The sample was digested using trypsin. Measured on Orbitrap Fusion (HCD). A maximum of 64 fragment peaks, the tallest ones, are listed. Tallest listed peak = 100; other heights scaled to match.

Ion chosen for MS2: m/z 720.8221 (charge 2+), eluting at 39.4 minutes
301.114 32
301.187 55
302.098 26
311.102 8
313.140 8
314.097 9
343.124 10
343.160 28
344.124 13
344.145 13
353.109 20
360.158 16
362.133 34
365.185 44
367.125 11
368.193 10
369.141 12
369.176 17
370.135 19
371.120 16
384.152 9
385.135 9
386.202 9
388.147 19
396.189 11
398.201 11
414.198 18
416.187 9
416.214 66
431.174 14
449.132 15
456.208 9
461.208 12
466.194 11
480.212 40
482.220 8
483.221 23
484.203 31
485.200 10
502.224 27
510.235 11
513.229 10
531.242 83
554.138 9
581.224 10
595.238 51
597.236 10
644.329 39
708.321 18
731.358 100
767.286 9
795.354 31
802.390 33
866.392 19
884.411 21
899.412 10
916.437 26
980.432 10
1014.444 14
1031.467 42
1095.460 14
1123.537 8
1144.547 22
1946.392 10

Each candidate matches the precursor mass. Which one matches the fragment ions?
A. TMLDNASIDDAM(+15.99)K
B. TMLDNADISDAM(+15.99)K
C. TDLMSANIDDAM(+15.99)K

A, TMLDNASIDDAM(+15.99)K. Matched b and y ions per candidate: 9 for A, 7 for B and 6 for C.

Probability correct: 99%
Fragment matches:
* 301.187 = y3-CH4SO+
* 365.185 = y3+
* 416.214 = y4-CH4SO+
* 461.208 = b4+
* 480.212 = y4+
* 531.242 = y5-CH4SO+
* 595.238 = y5+
* 644.329 = y6-CH4SO+
* 708.321 = y6+
* 731.358 = y7-CH4SO+
* 795.354 = y7+
* 802.390 = y8-CH4SO+
* 866.392 = y8+
* 916.437 = y9-CH4SO+
* 980.432 = y9+
* 1031.467 = y10-CH4SO+
* 1095.460 = y10+
* 1144.547 = y11-CH4SO+